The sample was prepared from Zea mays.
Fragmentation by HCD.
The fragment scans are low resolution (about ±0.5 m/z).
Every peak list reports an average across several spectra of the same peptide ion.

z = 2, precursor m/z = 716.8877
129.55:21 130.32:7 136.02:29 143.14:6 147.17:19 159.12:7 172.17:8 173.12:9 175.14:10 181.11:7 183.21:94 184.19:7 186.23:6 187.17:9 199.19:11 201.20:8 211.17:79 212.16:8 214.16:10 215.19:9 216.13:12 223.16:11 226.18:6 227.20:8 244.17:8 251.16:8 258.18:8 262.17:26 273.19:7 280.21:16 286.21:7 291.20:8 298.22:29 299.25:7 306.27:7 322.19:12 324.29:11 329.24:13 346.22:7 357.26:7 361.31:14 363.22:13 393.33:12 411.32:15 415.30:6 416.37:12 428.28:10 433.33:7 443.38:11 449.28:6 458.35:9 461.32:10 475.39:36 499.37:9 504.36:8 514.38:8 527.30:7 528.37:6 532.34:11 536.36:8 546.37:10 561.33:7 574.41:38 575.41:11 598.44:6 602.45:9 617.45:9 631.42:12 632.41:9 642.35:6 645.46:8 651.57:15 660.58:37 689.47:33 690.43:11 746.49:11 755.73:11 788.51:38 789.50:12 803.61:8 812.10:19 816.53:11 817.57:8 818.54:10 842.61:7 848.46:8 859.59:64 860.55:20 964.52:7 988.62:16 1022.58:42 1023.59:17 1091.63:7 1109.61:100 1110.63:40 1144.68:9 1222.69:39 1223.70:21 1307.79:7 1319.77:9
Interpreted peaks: y10 at 1109.61, a2 at 183.21, b2 at 211.17, y8 at 859.59, y9 at 1022.58, y10 iso1 at 1110.63, y11 at 1222.69, y5 or b5 at 574.41, y7 at 788.51, y12 2+ at 660.58, y4 at 475.39, y6 at 689.47, immonium Y at 136.02, y2 at 262.17, y11 iso1 at 1223.70, y8 iso1 at 860.55, y1 at 147.17, y9 iso1 at 1023.59, b4 at 411.32, y3 at 361.31, b4-H2O at 393.33, y7 iso1 at 789.50, y6 iso1 at 690.43, b3 at 324.29, a5 at 546.37, a6 at 617.45, y12 at 1319.77, y2-H2O at 244.17, b6 at 645.46, y10-H2O at 1091.63, b3-H2O at 306.27
Candidates:
* LPLSYAVDVNVDK (prob. 99%)
Mods: none; Elemental formula: C65H105N15O21; Theoretical neutral mass: 1431.7609 Da; Bond coverage: 11 of 12; Order not shown by the fragments: D8-V9